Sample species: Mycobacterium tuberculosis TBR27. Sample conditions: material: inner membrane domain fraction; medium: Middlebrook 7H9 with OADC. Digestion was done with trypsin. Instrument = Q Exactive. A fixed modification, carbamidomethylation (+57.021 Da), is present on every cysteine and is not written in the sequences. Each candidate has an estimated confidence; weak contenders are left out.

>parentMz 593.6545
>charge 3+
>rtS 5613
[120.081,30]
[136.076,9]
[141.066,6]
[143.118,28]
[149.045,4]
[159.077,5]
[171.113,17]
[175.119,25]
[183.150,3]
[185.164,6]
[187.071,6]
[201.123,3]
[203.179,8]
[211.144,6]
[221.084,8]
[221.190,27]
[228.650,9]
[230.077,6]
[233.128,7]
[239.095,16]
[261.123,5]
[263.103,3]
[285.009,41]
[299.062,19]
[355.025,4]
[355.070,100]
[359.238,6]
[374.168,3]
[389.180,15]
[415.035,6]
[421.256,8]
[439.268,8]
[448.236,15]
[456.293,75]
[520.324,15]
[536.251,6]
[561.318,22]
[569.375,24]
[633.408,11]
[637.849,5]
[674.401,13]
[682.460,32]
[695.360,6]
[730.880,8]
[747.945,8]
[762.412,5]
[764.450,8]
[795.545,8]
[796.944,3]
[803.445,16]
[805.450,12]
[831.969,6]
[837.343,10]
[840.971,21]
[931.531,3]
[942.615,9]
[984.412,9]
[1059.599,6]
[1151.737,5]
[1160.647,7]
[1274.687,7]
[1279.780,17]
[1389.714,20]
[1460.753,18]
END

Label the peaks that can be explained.
175.119 → y1+
359.238 → y3+
456.293 → y4+
228.650 → y4++
569.375 → y5+
682.460 → y6+
795.545 → y7+
942.615 → y8+
796.944 → y13++
187.071 → b2+
837.343 → b7+
984.412 → b8+
439.268 → y4-NH3+
159.077 → a2+
389.180 → PYQ internal
536.251 → PYQF internal
762.412 → PYQFLL internal
120.081 → imm F
136.076 → imm Y

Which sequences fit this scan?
{"ADFDPYQFLLIPLAR": "99%"}

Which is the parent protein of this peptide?
Probable CDP-diacylglycerol pyrophosphatase (cdh, P9WPG9), residues 79 to 93.

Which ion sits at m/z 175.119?
The annotation at m/z 175.119 is y1+, which stands for the last residue (R), charge 1+.

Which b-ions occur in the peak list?
b2, b7 and b8.

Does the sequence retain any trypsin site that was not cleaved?
None present.